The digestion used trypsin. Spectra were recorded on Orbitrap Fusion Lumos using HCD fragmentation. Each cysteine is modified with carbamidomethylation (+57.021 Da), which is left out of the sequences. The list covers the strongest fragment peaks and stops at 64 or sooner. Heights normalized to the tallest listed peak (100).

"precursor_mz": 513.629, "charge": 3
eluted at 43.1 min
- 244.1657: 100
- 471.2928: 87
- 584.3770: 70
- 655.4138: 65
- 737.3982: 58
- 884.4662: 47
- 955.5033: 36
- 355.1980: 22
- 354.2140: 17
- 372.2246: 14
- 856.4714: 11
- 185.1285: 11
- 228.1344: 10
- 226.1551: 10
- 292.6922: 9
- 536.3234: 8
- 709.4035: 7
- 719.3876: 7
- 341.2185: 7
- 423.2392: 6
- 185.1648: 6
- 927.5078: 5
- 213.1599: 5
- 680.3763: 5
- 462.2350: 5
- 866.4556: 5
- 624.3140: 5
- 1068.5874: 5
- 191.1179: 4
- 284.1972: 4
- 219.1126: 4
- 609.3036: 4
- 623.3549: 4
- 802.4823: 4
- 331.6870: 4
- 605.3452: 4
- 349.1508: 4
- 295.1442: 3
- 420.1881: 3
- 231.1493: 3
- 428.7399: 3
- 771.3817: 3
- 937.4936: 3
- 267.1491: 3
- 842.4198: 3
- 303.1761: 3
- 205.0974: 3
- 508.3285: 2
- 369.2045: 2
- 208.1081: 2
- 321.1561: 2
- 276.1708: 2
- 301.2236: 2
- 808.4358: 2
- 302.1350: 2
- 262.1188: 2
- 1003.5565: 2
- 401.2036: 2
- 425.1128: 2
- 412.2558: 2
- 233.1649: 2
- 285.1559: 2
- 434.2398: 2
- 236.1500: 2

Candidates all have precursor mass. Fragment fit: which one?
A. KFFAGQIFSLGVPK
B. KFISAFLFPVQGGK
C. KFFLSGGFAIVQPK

The answer is KFFLSGGFAIVQPK, option C. b and y ions with a match: 3 for A, 2 for B and 19 for C.

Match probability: 99%
Ion assignments: 185.1285 = internal AI | 185.1648 = internal IV-28 | 191.1179 = internal FA-28 | 205.0974 = internal GF | 213.1599 = internal IV | 219.1126 = internal FA | 226.1551 = y2-18 | 228.1344 = internal VQ | 236.1500 = y4^2 | 244.1657 = y2 | 262.1188 = internal GGF | 267.1491 = internal FF-28 | 276.1708 = b2 | 284.1972 = internal AIV | 292.6922 = y5^2 | 295.1442 = internal FF | 303.1761 = b5-18^2 | 331.6870 = b6-18^2 | 341.2185 = internal IVQ | 349.1508 = internal SGGF | 354.2140 = y3-18 | 355.1980 = y3-17 | 369.2045 = b7^2 | 372.2246 = y3 | 412.2558 = internal AIVQ | 423.2392 = b3 | 471.2928 = y4 | 508.3285 = a4 | 536.3234 = b4 | 584.3770 = y5 | 605.3452 = b5-18 | 623.3549 = b5 | 655.4138 = y6 | 680.3763 = b6 | 709.4035 = a7 | 719.3876 = b7-18 | 737.3982 = b7 | 802.4823 = y7 | 856.4714 = a8 | 866.4556 = b8-18 | 884.4662 = b8 | 927.5078 = a9 | 937.4936 = b9-18 | 955.5033 = b9 | 1003.5565 = y10 | 1068.5874 = b10